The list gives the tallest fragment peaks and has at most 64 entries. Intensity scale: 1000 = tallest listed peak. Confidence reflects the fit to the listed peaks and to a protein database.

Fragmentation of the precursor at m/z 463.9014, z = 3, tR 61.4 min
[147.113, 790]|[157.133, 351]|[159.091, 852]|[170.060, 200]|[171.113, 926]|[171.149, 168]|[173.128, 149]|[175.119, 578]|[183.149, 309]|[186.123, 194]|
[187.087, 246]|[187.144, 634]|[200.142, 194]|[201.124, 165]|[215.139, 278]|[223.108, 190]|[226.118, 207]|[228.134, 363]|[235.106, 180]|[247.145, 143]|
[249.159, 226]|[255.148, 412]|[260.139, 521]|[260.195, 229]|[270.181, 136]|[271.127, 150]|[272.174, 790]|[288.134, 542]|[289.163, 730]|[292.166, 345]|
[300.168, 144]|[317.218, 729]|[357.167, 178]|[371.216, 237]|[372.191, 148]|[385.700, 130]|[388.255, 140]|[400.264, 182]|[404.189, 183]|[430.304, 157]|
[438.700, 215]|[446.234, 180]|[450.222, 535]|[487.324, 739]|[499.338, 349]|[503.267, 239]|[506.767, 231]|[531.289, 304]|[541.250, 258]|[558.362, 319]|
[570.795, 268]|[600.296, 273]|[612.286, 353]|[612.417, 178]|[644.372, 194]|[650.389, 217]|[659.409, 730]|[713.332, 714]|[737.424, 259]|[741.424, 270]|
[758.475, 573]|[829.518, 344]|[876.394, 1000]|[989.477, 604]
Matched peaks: y1 (175.119); y2 (289.163); y3 (404.189); y4 (541.250); y4^2+ (271.127); y5 (612.286); y6 (713.332); y6^2+ (357.167); y7 (876.394); y7^2+ (438.700); y8 (989.477); b2 (215.139); a2 (187.144); imm(W) (159.091)
Putative peptide: ITWLYTAHN[Deamidated]NR
Estimated probability: 90%
Other candidates: ITWLYTAHNN[Deamidated]R, 10%
Formula: C63H92N18O18
Theoretical neutral mass: 1388.6837 Da
Error: -1.0 ppm
Bond coverage: 9 of 10
From protein: Carboxymethylenebutenolidase (Dienelactone hydrolase) (Rmet_2622, Q1LK27)
Residues: 171-181
Organism: Cupriavidus metallidurans

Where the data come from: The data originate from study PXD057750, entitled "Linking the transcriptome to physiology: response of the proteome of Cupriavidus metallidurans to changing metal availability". Organism(s): Cupriavidus metallidurans CH34. The sample was digested using trypsin. Acquisition details: instrument Orbitrap Exploris 480, fragmentation HCD.